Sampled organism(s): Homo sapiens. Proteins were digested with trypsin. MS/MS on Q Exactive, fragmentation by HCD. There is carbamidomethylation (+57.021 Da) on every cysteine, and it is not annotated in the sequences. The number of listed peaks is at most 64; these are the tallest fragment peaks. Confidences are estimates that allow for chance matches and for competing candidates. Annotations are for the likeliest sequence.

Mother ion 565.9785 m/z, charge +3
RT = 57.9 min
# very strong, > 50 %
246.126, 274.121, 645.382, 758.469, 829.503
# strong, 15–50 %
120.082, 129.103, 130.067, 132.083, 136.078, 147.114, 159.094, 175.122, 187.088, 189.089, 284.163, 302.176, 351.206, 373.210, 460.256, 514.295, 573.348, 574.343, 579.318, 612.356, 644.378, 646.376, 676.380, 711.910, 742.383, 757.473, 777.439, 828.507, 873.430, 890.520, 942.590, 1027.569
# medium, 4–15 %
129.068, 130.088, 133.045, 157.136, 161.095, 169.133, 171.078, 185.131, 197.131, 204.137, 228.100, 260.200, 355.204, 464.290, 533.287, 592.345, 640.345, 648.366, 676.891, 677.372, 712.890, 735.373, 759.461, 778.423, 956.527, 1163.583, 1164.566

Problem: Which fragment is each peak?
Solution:
* 120.082 = F immonium
* 129.103 = y(1)-H2O
* 130.088 = y(1)-NH3
* 147.114 = y(1)
* 159.094 = W immonium
* 204.137 = y(3) 2+
* 246.126 = a(2)
* 260.200 = y(2)
* 274.121 = b(2)
* 460.256 = b(9) 2+
* 514.295 = y(9) 2+
* 592.345 = y(5)
* 612.356 = y(11) 2+
* 676.380 = y(13) 2+
* 711.910 = y(14) 2+
* 777.439 = y(7)
* 890.520 = y(8)
* 1027.569 = y(9)

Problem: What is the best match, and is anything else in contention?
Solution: SWAGAPVHLGQGQFLK [high, 99%]

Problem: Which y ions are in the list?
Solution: y1, y2, y3, y5, y7, y8, y9, y11, y13 and y14.

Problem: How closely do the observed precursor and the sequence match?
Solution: The calculated m/z is 565.9704, so the error is +14.4 ppm.

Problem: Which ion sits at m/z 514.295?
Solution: m/z 514.295 is labelled y(9) 2+, which refers to the last 9 residues (HLGQGQFLK), charge 2+.